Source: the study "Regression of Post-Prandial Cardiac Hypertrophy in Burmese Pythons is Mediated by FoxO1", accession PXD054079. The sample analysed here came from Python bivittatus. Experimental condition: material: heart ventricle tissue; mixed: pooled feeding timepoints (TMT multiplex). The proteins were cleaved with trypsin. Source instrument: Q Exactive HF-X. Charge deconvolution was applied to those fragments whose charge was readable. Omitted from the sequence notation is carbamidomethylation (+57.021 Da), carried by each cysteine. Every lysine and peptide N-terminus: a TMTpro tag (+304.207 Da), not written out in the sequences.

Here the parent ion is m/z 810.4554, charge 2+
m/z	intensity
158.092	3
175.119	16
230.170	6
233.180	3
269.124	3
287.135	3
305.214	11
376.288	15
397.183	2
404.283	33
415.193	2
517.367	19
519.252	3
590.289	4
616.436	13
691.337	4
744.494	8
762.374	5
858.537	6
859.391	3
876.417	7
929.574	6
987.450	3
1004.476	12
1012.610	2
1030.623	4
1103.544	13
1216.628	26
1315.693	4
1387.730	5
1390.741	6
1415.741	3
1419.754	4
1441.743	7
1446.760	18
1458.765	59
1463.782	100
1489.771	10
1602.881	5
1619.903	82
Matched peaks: y_1 +R 175.12; y_4 +SQE 519.25; y_5 +A 590.29; y_6 +T 691.34; y_7 +A 762.37; y_8 +N 876.42; y_9 +Q 1004.48; y_10 +V 1103.54; y_11 +L 1216.63; b_1 +V 404.28; b_2 +L 517.37; b_3 +V 616.44; b_4 +Q 744.49; b_5 +N 858.54; b_6 +A 929.57; b_7 +T 1030.62; y_1-NH3 158.09; y_2-NH3 287.14; y_3-NH3 415.19; y_8-NH3 859.39; y_9-NH3 987.45; b_7-H2O 1012.61; a_1 376.29; parent 1619.90; whole tag 305.21
Proposed peptide: VLVQNATASQER - 99%
Mods: only the fixed ones; Elemental formula: C62[13C]7H119N19[15N]2O23; Calculated monoisotopic mass: 1618.8963 Da; Mass error: -0.0 ppm; Source protein: Talin-1 isoform X1 (TLN1, A0A9F2WIY9); Residues: 2048-2059